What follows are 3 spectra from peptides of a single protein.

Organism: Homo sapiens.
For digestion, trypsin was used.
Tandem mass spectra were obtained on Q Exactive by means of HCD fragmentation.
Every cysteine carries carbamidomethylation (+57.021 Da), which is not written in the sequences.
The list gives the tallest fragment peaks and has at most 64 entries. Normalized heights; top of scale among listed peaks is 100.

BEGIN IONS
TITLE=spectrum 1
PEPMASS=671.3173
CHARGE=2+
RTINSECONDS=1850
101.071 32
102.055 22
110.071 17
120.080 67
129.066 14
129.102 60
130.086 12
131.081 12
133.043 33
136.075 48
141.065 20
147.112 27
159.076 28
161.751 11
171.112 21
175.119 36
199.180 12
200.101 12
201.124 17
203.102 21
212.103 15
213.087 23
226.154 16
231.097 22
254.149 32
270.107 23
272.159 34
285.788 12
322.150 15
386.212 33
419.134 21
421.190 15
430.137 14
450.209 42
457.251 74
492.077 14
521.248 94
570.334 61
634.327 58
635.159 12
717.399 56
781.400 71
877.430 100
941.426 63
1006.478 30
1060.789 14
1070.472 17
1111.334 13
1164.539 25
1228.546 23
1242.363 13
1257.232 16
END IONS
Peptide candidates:
- LGTECFLAQM(+15.99)R	0.99
Peak labels: 877.430 -> y7-CH4SO, 521.248 -> y4, 457.251 -> y4-CH4SO, 781.400 -> y6, 120.080 -> immonium F, 941.426 -> y7, 570.334 -> y5-CH4SO, 634.327 -> y5, 717.399 -> y6-CH4SO, 450.209 -> y3, 175.119 -> y1, 272.159 -> b3, 133.043 -> immonium C(cam), 386.212 -> y3-CH4SO, 101.071 -> immonium Q, 254.149 -> b3-H2O, 1006.478 -> y8-CH4SO, 1164.539 -> y10-CH4SO, 1228.546 -> y10, 102.055 -> immonium E, 171.112 -> b2, 1070.472 -> y8, 322.150 -> y2, 421.190 -> internal CFL

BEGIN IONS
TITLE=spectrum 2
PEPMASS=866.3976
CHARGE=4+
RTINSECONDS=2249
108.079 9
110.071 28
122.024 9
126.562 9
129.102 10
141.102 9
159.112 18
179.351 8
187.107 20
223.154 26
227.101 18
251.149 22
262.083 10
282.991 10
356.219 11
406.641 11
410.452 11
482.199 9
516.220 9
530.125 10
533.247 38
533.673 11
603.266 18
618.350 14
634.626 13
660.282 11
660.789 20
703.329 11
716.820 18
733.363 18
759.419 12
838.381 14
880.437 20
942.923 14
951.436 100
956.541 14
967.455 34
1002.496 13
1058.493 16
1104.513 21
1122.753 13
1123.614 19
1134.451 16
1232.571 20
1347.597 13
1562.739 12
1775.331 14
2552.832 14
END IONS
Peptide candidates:
- VSNTQYHEVM(+15.99)NLEPENTLDQHSFSLPTCR	0.99
Peak labels: 951.436 -> b16²⁺, 533.247 -> y4, 967.455 -> y8, 110.071 -> immonium H, 1104.513 -> y9, 187.107 -> b2, 1232.571 -> y10, 880.437 -> y7, 227.101 -> internal EP, 733.363 -> y6, 716.820 -> b12²⁺, 159.112 -> a2, 603.266 -> b10²⁺, 1058.493 -> b9, 942.923 -> b16-NH3²⁺, 838.381 -> y14²⁺, 634.626 -> y16³⁺, 1347.597 -> y11, 660.282 -> b11²⁺, 262.083 -> internal M(+15.99)N, 516.220 -> y4-NH3

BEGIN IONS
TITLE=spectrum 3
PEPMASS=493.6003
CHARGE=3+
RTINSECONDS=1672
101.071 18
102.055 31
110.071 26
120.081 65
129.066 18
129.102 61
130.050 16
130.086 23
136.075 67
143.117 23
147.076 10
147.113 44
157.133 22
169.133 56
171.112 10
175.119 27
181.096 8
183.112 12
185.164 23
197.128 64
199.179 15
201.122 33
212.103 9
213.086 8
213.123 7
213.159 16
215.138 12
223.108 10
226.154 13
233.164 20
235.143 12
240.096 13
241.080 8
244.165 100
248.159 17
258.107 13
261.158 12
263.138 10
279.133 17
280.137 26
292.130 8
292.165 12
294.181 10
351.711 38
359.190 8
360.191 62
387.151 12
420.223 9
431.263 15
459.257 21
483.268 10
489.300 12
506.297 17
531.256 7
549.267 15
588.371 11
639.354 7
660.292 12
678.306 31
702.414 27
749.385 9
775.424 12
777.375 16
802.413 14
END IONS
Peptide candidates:
- KYQEEVPVYVPK	0.99
Peak labels: 244.165 -> y2, 136.075 -> immonium Y, 360.191 -> internal PVY, 129.102 -> y1-H2O, 147.113 -> y1, 351.711 -> y6²⁺, 102.055 -> immonium E, 678.306 -> b5, 702.414 -> y6, 130.086 -> y1-NH3, 459.257 -> internal VPVY, 101.071 -> immonium Q, 506.297 -> y4, 777.375 -> b6, 549.267 -> b4, 226.154 -> y2-H2O, 387.151 -> internal QEE, 660.292 -> b5-H2O, 292.165 -> b2, 749.385 -> a6, 420.223 -> b3, 531.256 -> b4-H2O

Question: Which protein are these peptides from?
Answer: Centromere/kinetochore protein zw10 homolog (ZW10, O43264).

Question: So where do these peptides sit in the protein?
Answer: VSNTQYHEVMNLEPENTLDQHSFSLPTCR (450-478), LGTECFLAQMR (584-594), KYQEEVPVYVPK (708-719).

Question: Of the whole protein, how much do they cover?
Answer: Out of 779 residues, 52; that is 7%.